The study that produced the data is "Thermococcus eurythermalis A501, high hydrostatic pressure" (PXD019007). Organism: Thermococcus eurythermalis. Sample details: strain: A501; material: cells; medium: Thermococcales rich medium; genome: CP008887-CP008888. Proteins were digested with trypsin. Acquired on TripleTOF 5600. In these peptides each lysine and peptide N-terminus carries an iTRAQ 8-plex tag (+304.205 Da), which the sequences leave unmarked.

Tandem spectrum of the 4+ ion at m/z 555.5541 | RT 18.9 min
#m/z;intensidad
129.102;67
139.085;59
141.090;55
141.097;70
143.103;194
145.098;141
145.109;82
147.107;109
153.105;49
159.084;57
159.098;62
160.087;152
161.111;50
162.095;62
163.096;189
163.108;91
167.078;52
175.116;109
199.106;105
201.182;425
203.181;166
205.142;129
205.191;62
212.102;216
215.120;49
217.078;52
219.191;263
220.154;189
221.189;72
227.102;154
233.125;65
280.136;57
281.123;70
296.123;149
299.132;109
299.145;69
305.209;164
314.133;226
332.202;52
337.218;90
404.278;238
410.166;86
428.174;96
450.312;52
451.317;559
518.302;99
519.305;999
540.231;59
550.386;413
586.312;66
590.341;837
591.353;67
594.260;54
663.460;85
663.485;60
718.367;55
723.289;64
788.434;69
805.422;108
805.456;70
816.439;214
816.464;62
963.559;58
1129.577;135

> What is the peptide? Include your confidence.
VDAPEPTDPNSEIVK (prob. 99%)

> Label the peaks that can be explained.
internal PNS-H2O	281.123
internal PTD-H2O	296.123
internal PNS	299.132
whole tag	305.209
internal PTD	314.133
b1	404.278
internal TDPN	428.174
y1	451.317
b2	519.305
internal PEPTD	540.231
y2	550.386
b3	590.341
y3	663.460
b5	816.439
b8	1129.577

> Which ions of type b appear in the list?
b1, b2, b3, b5 and b8.